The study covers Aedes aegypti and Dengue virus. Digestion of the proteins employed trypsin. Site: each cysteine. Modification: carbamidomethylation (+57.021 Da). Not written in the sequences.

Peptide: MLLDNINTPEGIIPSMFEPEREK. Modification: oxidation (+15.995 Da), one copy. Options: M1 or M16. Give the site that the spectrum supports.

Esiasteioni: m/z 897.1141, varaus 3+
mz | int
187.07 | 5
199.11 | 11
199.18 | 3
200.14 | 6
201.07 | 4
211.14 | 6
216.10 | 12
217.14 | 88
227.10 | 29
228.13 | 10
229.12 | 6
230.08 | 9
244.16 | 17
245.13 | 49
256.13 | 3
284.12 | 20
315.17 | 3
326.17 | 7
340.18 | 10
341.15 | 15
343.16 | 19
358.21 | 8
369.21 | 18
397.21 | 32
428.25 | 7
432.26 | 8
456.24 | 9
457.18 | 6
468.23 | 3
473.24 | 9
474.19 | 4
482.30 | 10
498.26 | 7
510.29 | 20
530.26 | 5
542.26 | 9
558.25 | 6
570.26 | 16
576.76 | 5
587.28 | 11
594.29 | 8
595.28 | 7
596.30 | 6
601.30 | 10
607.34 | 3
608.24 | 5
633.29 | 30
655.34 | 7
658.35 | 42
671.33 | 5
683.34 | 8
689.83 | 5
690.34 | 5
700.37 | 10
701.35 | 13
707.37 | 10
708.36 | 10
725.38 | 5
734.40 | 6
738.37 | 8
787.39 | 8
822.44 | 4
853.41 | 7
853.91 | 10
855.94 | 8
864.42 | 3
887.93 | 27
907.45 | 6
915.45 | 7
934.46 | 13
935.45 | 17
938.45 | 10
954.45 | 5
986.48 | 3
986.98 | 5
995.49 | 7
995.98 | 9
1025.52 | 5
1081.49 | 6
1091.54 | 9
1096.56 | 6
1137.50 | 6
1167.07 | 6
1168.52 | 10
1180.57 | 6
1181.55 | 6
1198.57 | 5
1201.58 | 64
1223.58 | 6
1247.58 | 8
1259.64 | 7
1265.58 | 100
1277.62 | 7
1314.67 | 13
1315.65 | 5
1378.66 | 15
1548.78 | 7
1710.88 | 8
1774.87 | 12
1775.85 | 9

What is seen for b2 at 245.13, y10++ at 633.29 and y10 at 1265.58 fits M16 and does not fit M1. The modification is located at M16, i.e. MLLDNINTPEGIIPSM[Oxidation]FEPEREK.

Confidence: near certain, 99%
Fragment annotation: {"187.07": "EG internal", "199.11": "TP internal", "200.14": "NI-CO internal", "211.14": "IP internal", "216.10": "NT internal", "217.14": "a2", "227.10": "PE internal", "228.13": "NI internal", "229.12": "LD internal", "230.08": "DN internal", "245.13": "b2", "284.12": "PEG internal", "343.16": "LDN internal", "358.21": "b3", "397.21": "PEGI internal", "432.26": "y3", "456.24": "LLDN internal", "473.24": "b4", "510.29": "PEGII internal", "570.26": "b5-NH3", "587.28": "b5", "601.30": "y10-CH4SO++", "607.34": "PEGIIP internal", "608.24": "PSM[Oxidation]FE internal", "633.29": "y10++", "658.35": "y5", "683.34": "b6-NH3", "689.83": "y11++", "690.34": "y11++ isotope", "700.37": "b6", "787.39": "y6", "855.94": "y15-CH4SO++", "887.93": "y15++", "934.46": "y7", "938.45": "y16++", "986.48": "y17-H2O++", "986.98": "y17-H2O++ isotope", "995.49": "y17++", "995.98": "y17++ isotope", "1081.49": "y8", "1168.52": "y9", "1180.57": "b11-H2O", "1181.55": "b11-NH3", "1198.57": "b11", "1201.58": "y10-CH4SO", "1265.58": "y10", "1314.67": "y11-CH4SO", "1378.66": "y11", "1548.78": "y13", "1774.87": "y15"}